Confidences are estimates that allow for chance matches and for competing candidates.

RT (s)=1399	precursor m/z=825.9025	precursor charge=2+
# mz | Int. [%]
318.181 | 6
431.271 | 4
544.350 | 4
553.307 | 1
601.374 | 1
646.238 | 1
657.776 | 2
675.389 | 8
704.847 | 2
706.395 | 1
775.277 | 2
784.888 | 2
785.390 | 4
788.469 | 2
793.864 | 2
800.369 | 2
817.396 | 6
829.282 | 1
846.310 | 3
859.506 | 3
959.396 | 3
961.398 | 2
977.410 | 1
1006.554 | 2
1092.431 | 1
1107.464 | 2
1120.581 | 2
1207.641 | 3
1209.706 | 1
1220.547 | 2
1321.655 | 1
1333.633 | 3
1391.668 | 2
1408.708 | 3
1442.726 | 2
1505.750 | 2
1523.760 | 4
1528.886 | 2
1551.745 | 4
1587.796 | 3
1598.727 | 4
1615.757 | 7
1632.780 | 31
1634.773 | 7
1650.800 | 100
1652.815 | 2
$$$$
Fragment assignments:
- y3, 318.181
- y4, 431.271
- y5, 544.350
- y6, 675.389
- y7, 788.469
- y8, 859.506
- y9, 1006.554
- y10, 1120.581
- y11, 1207.641
- y12, 1321.655
- y13, 1408.708
- y13²⁺, 704.847
- b10, 1107.464
- b11, 1220.547
- b12, 1333.633
- y13-NH3, 1391.668
- b7-NH3, 775.277
- b8-NH3, 846.310
- b9-NH3, 959.396
- precursor-NH3²⁺, 817.396
- precursor, 1650.800
Sequence: QNSNSNM(ox)AIMLIGNK (prob. 99%)
Chemical formula: C66H115N21O24S2 | Mass error: +2.4 ppm | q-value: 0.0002 | Taxon: Phytophthora nicotianae | Neutral mass: 1649.790 Da | Order taken from the database: Q1-N2, G13-K15

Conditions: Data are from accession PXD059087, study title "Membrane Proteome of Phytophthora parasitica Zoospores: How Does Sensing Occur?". Organism(s): Phytophthora nicotianae. Sample conditions: material: zoospore flagella membrane fraction; time: zoospore stage; medium: V8 liquid medium, then 2% water agar for 7 days, zoospores released in water; extract: membrane-enriched (Mem-PER), SDS-PAGE gel band in-gel tryptic digest. The digesting enzyme was trypsin. Tandem mass spectra were obtained on timsTOF Pro.